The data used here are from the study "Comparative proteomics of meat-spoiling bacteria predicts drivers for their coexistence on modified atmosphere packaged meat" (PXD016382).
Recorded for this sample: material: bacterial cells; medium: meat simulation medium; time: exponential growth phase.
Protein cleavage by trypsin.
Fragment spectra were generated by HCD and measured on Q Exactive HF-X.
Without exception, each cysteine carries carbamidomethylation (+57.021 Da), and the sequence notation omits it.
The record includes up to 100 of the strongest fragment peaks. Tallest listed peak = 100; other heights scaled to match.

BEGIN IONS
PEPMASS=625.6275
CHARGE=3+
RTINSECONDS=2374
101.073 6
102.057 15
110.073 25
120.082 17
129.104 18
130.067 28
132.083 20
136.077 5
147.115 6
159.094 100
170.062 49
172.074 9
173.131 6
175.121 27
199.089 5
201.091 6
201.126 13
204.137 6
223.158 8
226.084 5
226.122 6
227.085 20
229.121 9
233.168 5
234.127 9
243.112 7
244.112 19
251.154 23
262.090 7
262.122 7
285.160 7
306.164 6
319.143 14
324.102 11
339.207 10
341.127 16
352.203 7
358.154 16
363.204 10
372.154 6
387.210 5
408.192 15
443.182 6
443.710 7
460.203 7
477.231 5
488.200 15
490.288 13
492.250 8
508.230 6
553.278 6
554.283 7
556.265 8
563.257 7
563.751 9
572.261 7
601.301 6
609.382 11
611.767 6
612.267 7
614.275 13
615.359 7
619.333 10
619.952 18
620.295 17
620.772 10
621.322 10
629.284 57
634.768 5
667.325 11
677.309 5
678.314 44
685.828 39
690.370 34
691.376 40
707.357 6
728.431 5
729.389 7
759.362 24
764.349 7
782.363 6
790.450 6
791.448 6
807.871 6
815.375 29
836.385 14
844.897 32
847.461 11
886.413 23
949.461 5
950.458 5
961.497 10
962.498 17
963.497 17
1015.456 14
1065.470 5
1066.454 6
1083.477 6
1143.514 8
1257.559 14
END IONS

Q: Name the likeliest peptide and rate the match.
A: WGNFINQEAHGEETSR
Confidence in the match: 99%

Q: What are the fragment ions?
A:
175.121  y1
363.204  y3
492.250  y4
678.314  y6
815.375  y7
408.192  y7²⁺
886.413  y8
443.710  y8²⁺
1015.456  y9
508.230  y9²⁺
1143.514  y10
572.261  y10²⁺
1257.559  y11
629.284  y11²⁺
685.828  y12²⁺
759.362  y13²⁺
844.897  y15²⁺
244.112  b2
358.154  b3
563.257  y10-H2O²⁺
563.751  y10-NH3²⁺
620.772  y11-NH3²⁺
677.309  y12-NH3²⁺
807.871  y14-NH3²⁺
836.385  y15-NH3²⁺
341.127  b3-NH3
488.200  b4-NH3
619.952  p-NH3³⁺
172.074  internal GN
201.091  internal EA
234.127  internal NF-CO
243.112  internal NQ
262.122  internal NF
319.143  internal GNF
372.154  internal NQE
101.073  Imm-Q
102.057  Imm-E
110.073  Imm-H
120.082  Imm-F
159.094  Imm-W

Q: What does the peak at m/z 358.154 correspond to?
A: Identity of m/z 358.154: b3 - the first 3 residues (WGN), charge 1+.

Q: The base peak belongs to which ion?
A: Peak m/z 159.094 -> Imm-W: the immonium ion of tryptophan.

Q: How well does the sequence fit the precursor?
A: The calculated m/z is 625.6187, so the error is +14.0 ppm.

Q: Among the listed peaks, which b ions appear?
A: b2 and b3.